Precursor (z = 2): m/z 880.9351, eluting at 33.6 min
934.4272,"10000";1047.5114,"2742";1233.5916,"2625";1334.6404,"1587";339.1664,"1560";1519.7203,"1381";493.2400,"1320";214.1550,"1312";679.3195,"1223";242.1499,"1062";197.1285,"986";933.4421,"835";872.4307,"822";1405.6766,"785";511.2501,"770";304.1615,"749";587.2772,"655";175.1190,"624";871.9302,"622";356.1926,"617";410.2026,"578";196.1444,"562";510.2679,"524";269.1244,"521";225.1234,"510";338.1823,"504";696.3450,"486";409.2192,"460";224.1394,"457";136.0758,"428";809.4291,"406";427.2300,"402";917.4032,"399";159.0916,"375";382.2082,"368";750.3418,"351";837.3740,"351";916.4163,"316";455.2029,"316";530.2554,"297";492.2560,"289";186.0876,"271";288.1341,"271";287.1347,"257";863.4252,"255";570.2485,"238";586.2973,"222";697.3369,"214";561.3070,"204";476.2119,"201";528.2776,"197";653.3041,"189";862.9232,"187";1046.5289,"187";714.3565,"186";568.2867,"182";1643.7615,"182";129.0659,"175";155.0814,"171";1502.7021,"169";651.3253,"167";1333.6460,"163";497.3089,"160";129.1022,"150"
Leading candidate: QLNATWLPSYGPEQ[Deamidated]R
How sure: high
Close rivals: none in contention
Modifications: deamidation on Q14
Chemical formula: C79H117N21O25
Calculated monoisotopic mass: 1759.8529 Da
Matched intensity: 80%
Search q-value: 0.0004
Protein's organism: Coprothermobacter proteolyticus
Stretches of unproven order: Q1-L2, P12-E13
Peak annotations:
934.4272: y8
1047.5114: y9
1233.5916: y10
1334.6404: y11
339.1664: b3-NH3
1519.7203: y13
214.1550: a2
242.1499: b2
872.4307: precursor-H2O(2+) 13C
1405.6766: y12
511.2501: b5-NH3
304.1615: y2
587.2772: y5
175.1190: y1
871.9302: precursor-H2O(2+)
356.1926: b3
410.2026: b4-NH3
510.2679: b5-H2O
225.1234: b2-NH3
338.1823: b3-H2O
696.3450: b6-H2O
409.2192: b4-H2O
224.1394: b2-H2O
136.0758: imm(Y)
809.4291: b7-H2O
427.2300: b4
917.4032: y8-NH3
159.0916: imm(W)
750.3418: y6
837.3740: y7
916.4163: y8-H2O
530.2554: y4
186.0876: internal NA
288.1341: internal TW
287.1347: y2-NH3
570.2485: y5-NH3
697.3369: b6-NH3
528.2776: b5
714.3565: b6
155.0814: internal GP
1502.7021: y13-NH3

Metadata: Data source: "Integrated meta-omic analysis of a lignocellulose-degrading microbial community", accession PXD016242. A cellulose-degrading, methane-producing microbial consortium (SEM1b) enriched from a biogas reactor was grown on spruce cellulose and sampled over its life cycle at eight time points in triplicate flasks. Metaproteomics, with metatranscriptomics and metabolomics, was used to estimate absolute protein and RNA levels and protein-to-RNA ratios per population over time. Conditions of this sample: organism: SEM1b microbial consortium (Ruminiclostridium thermocellum, Coprothermobacter proteolyticus, Methanothermobacter thermautotrophicus and others); material: cells from culture; medium: spruce cellulose medium; time: 13 h. Proteolysis was carried out with trypsin. Spectra were recorded on Q Exactive using HCD fragmentation.